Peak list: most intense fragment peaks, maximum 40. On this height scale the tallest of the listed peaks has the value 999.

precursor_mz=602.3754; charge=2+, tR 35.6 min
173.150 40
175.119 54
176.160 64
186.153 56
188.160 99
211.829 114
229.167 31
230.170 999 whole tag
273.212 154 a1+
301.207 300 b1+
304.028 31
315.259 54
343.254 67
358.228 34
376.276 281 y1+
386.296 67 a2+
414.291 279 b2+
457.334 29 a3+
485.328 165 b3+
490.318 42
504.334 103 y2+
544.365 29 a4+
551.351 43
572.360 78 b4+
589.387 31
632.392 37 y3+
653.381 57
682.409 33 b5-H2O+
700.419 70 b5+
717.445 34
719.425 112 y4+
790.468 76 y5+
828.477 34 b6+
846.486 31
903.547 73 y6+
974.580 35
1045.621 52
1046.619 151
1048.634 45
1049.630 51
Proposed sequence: (tmt)-ALASQQK(tmt)
Estimated confidence: very high
Not ruled out: none found
Modified residues: a TMT 6/10/11-plex tag on the N-terminus and a TMT 6/10/11-plex tag on K7 | Molecular formula: C47[13C]8H96N12[15N]2O15 | Calculated mass: 1202.7389 Da | Precursor error: -2.2 ppm | Bond coverage: 6 of 6 | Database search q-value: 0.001 | Order not shown by the fragments: none

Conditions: Taxonomy: Mus musculus. The digestion used trypsin. Recorded on Q Exactive HF.